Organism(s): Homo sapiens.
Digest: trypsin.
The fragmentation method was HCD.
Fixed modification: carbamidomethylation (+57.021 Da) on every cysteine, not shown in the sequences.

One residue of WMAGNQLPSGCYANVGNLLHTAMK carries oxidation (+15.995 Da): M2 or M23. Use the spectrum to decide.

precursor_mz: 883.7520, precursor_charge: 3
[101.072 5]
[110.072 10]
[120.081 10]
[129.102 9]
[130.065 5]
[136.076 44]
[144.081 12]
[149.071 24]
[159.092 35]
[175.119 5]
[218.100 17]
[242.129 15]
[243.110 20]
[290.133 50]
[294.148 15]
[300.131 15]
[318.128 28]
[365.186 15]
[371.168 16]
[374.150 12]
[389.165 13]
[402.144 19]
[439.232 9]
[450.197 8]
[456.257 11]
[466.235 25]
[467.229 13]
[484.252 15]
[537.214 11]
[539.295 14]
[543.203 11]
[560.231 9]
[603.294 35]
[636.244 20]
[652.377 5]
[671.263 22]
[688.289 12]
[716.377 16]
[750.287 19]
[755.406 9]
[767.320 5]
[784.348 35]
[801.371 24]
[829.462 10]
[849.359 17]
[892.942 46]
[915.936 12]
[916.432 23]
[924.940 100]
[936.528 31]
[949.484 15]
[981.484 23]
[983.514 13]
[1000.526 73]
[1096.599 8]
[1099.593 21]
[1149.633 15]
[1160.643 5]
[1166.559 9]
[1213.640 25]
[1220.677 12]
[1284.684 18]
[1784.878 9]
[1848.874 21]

Position of the modification: M23. Written out: WMAGNQLPSGCYANVGNLLHTAM[+15.9949]K. There is a fit between y5 at 603.294, y17^2 at 924.940 and y9 at 1000.526 and M23, and none between y5 at 603.294, y17^2 at 924.940 and y9 at 1000.526 and M2.

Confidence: 99%
Peak assignments: 101.072 (imm(Q)), 110.072 (imm(H)), 129.102 (y1-H2O), 136.076 (imm(Y)), 159.092 (imm(W)), 243.110 (internal NQ), 290.133 (a2), 294.148 (y2), 300.131 (internal GNQ), 318.128 (b2), 365.186 (y3), 371.168 (internal AGNQ), 374.150 (internal MAGN), 389.165 (b3), 402.144 (internal PSGC), 466.235 (y4), 539.295 (y5-CH4SO), 543.203 (b5-NH3), 560.231 (b5), 603.294 (y5), 636.244 (internal PSGCYA), 652.377 (y6-CH4SO), 671.263 (b6-NH3), 688.289 (b6), 716.377 (y6), 784.348 (b7-NH3), 801.371 (b7), 829.462 (y7), 892.942 (y17-CH4SO^2), 915.936 (y17-H2O^2), 916.432 (y17-NH3^2), 924.940 (y17^2), 936.528 (y9-CH4SO), 949.484 (y18-CH4SO^2), 981.484 (y18^2), 1000.526 (y9), 1099.593 (y10), 1149.633 (y11-CH4SO), 1166.559 (y22^2), 1213.640 (y11), 1220.677 (y12-CH4SO), 1284.684 (y12), 1784.878 (y17-CH4SO), 1848.874 (y17)